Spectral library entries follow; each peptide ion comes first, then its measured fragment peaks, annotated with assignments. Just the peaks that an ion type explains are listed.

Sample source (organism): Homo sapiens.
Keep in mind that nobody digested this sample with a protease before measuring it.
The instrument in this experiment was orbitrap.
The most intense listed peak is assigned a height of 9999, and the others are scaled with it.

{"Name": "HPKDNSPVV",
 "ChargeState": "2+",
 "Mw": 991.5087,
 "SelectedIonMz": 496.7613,
 "ms2": [[110.071,9999,"imm H"],[118.086,1033,"y1"],[235.119,2096,"b2"],[314.208,598,"y3"],[331.157,509,"b6-H2O(2+)"],[340.162,573,"b6(2+)"],[345.203,747,"b3-H2O"],[379.683,2529,"b7-H2O(2+)"],[542.257,1332,"PKDNS internal"],[592.283,555,"b5"],[639.309,1396,"PKDNSP internal"],[661.305,2585,"b6-H2O"],[662.290,892,"b6-NH3"],[679.316,2119,"b6"],[748.373,5605,"a7"],[759.338,3130,"b7-NH3"],[776.370,4638,"b7"],[855.456,539,"y8"],[857.426,405,"b8-H2O"]]}
Confidence: firm, 99%

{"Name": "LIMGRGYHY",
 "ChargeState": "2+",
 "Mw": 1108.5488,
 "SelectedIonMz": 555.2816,
 "ms2": [[110.071,3962,"imm H"],[112.087,364,"imm R-NH3"],[136.076,1993,"imm Y"],[182.081,466,"y1"],[199.180,4528,"a2"],[227.175,770,"b2"],[301.130,409,"y2-H2O"],[319.140,1633,"y2"],[358.151,263,"GYH internal"],[498.737,324,"y8(2+)"],[571.337,284,"b5"],[628.359,388,"b6"],[735.321,313,"y6-NH3"],[752.348,1955,"y6"],[763.429,4277,"a7"],[791.425,2319,"b7"],[866.358,1171,"y7-NH3"],[883.388,9999,"y7"],[900.483,2434,"a8"],[928.480,306,"b8"],[979.441,547,"y8-NH3"],[996.471,2827,"y8"]]}
Confidence: firm, 99%

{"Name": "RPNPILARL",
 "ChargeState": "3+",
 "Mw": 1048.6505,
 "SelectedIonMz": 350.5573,
 "ms2": [[132.102,425,"y1"],[254.161,2042,"b2"],[271.177,814,"y2-NH3"],[340.209,581,"a3"],[359.240,4512,"y3"],[368.204,9999,"b3"],[373.223,1723,"b7-NH3(2+)"],[472.324,7771,"y4"],[585.408,745,"y5"]]}
Confidence: firm, 99%

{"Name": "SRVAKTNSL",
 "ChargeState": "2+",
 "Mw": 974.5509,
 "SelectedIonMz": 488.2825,
 "ms2": [[132.102,3581,"y1"],[201.124,1286,"y2-H2O"],[219.134,4277,"y2"],[227.114,5219,"b2-NH3"],[244.141,2510,"b2"],[315.215,1069,"a3"],[322.199,2492,"b6(2+)"],[326.183,1129,"b3-NH3"],[343.209,1346,"b3"],[386.251,3363,"a4"],[413.731,1126,"b8-H2O(2+)"],[414.223,2127,"b8-NH3(2+)"],[414.247,9999,"b4"],[422.737,1729,"b8(2+)"],[479.278,1850,"parent-H2O(2+)"],[542.342,9489,"b5"],[615.392,2627,"a6"],[625.378,6381,"b6-H2O"],[643.388,3418,"b6"],[740.406,5231,"b7-NH3"],[757.432,7633,"b7"],[975.556,8641,"parent"]]}
Confidence: firm, 99%

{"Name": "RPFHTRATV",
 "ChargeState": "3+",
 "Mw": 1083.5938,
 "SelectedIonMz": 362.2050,
 "ms2": [[110.071,9999,"imm H"],[112.087,1000,"imm R-NH3"],[118.086,920,"y1"],[120.081,2475,"imm F"],[192.113,449,"b3-H2O(2+)"],[219.134,515,"y2"],[237.135,572,"b2-NH3"],[254.161,3257,"b2"],[269.649,417,"b4(2+)"],[333.687,553,"y6-H2O(2+)"],[373.235,2351,"a3"],[383.219,1218,"b3-H2O"],[389.708,900,"b6-NH3(2+)"],[398.221,883,"b6(2+)"],[401.230,5294,"b3"],[446.271,937,"y4"],[484.264,487,"b8(2+)"],[547.320,5788,"y5"],[666.369,437,"y6-H2O"],[684.379,1176,"y6"],[838.476,960,"a7"],[866.474,1608,"b7"],[967.519,3949,"b8"]]}
Confidence: firm, 99%

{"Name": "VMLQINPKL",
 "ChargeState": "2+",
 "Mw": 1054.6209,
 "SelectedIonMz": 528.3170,
 "ms2": [[132.102,1208,"y1"],[203.121,9999,"a2"],[231.116,3787,"b2"],[260.197,2644,"y2"],[357.249,6495,"y3"],[471.293,3385,"y4"],[584.377,1439,"y5"],[695.407,2121,"y6-NH3"],[712.435,3188,"y6"],[825.519,5643,"y7"],[956.560,2103,"y8"]]}
Confidence: firm, 99%